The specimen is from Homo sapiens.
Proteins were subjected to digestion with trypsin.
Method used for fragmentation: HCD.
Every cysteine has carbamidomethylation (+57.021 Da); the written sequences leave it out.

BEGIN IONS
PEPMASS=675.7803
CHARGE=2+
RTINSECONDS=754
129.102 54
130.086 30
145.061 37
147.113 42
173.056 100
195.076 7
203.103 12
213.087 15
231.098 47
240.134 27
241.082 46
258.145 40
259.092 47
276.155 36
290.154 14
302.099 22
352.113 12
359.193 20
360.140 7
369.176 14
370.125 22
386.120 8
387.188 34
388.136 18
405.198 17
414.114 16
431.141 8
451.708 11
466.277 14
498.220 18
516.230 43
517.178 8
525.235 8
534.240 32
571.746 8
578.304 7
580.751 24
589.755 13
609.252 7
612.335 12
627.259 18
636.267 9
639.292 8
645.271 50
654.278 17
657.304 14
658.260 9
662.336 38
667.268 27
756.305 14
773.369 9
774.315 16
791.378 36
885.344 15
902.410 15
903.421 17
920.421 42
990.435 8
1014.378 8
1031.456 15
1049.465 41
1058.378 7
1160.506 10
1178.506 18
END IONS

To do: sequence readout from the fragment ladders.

Given a precursor m/z of 675.7803 and a charge of 2+, the neutral mass equals 1349.546 Da.

For the y series, read from the C-terminus and start from water plus a proton (19.018):
y1 147.113: +128.095 = K
y2 276.155: +129.042 = E
y3 405.198: +129.043 = E
y4 534.240: +129.042 = E
y5 662.336: +128.096 = K
y6 791.378: +129.042 = E
y7 920.421: +129.043 = E
y8 1049.465: +129.044 = E
y9 1178.506: +129.041 = E
Step from the last y ion to MH+: 172.05 = a gap that fits D + G (order open)

b series, read from the N-terminus, beginning at a proton (1.007):
b ion 173.056: +172.049 = a gap that fits D + G (order open)
b ion 302.099: +129.043 = E
b ion 431.141: +129.042 = E

The steps fix (172.049 Da)EEEEKEEEK, where a mass stands for residues that they leave open.

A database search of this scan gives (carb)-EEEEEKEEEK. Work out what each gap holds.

172.049 Da is (carb)-E, whose residues add up to 172.048.
Total: 1349.547 Da calculated, 1349.546 Da from the precursor.

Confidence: 0.99
Ions assigned: [(147.113, "y1"), (276.155, "y2"), (405.198, "y3"), (534.240, "y4"), (662.336, "y5"), (791.378, "y6"), (920.421, "y7"), (1049.465, "y8"), (525.235, "y8^2+"), (1178.506, "y9"), (589.755, "y9^2+"), (173.056, "b1"), (302.099, "b2"), (431.141, "b3"), (129.102, "y1-H2O"), (130.086, "y1-NH3"), (258.145, "y2-H2O"), (387.188, "y3-H2O"), (516.230, "y4-H2O"), (773.369, "y6-H2O"), (902.410, "y7-H2O"), (451.708, "y7-H2O^2+"), (1031.456, "y8-H2O"), (1160.506, "y9-H2O"), (580.751, "y9-H2O^2+"), (1058.378, "b8-NH3"), (145.061, "a1"), (667.268, "p-NH3^2+"), (231.098, "internal EE-CO"), (241.082, "internal EE-H2O"), (259.092, "internal EE"), (370.125, "internal EEE-H2O"), (388.136, "internal EEE"), (517.178, "internal EEEE"), (903.421, "y7-H2O M+1")]